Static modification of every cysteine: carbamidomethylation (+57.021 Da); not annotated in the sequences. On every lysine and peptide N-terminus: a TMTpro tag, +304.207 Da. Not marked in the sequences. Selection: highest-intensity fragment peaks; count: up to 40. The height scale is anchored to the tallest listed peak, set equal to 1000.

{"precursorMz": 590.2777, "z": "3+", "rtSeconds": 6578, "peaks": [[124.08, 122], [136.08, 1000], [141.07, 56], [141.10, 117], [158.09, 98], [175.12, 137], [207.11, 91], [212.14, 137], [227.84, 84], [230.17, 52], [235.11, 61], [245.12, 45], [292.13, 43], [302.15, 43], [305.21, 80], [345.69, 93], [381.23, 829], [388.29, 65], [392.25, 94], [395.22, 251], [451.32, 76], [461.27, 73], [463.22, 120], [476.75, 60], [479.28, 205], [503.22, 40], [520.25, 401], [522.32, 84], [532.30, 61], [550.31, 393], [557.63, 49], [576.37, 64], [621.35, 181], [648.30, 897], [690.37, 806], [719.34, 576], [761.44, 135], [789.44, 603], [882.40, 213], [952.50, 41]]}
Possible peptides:
- SSAAS(+79.97)VYAGAGGSGSR, probability 99%
Error: -0.0 ppm
Order not shown by the fragments: S5-V6, G9-A10, G12-S15
Peaks accounted for: 175.12 -> y1+, 463.22 -> y5+, 520.25 -> y6+, 648.30 -> y8+, 719.34 -> y9+, 882.40 -> y10+, 392.25 -> b1+, 479.28 -> b2+, 550.31 -> b3+, 621.35 -> b4+, 158.09 -> y1-NH3+, 245.12 -> y2-NH3+, 302.15 -> y3-NH3+, 503.22 -> y6-NH3+, 461.27 -> b2-H2O+, 532.30 -> b3-H2O+, 690.37 -> b5-H3PO4+, 789.44 -> b6-H3PO4+, 952.50 -> b7-H3PO4+, 522.32 -> a3+, 207.11 -> internal YA-CO, 235.11 -> internal YA, 292.13 -> internal YAG, 136.08 -> Y immonium, 305.21 -> whole tag

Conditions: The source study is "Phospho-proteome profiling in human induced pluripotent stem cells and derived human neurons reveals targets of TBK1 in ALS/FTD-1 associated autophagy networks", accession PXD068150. organism=Homo sapiens. Sample details: method: TMTpro 18-plex, Orbitrap HCD MS2. The proteins underwent trypsin digestion. Peptides were fragmented with HCD.